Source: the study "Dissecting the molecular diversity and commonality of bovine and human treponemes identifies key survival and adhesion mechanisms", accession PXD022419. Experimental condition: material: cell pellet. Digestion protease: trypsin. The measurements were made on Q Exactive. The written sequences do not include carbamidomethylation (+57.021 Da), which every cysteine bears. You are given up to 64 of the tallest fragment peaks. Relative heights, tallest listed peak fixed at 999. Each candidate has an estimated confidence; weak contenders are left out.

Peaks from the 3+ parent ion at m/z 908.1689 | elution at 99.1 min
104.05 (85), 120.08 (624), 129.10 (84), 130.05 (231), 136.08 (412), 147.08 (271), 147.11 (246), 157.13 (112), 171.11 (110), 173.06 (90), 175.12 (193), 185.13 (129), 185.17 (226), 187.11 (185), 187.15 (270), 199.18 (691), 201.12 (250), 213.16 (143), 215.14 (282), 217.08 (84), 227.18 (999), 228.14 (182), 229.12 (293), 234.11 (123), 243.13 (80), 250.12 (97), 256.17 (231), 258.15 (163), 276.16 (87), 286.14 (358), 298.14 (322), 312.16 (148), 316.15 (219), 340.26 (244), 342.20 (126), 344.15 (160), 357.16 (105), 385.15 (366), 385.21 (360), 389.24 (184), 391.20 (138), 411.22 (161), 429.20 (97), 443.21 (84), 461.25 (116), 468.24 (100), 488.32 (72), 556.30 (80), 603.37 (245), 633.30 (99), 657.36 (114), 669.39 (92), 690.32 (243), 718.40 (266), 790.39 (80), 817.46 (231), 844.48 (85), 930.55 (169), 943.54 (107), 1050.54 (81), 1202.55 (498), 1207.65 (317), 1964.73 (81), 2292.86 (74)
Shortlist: {"ILLVDDIFDSGITINYLVDTLIEK": "strong"}
Mods: none
Molecular formula: C126H204N26O40
Monoisotopic mass: 2721.4728 Da
Share of listed intensity explained: 45%
Cleavages seen: 11 of 23
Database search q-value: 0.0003
Order not shown by the fragments: V4-D6, I7-I14, N15-Y16, T20-L21
What each peak is: b2 at 227.18, a2 at 199.18, imm F at 120.08, imm Y at 136.08, VDT-H2O internal at 298.14, y10 at 1207.65, y6 at 718.40, y1 at 147.11, y5 at 603.37, b3 at 340.26, y7 at 817.46, VDT internal at 316.15, y3 at 389.24, y8 at 930.55, y2-H2O at 258.15, DDI internal at 344.15, INY internal at 391.20, b6 at 669.39, y2 at 276.16, y1-H2O at 129.10, LVDD internal at 443.21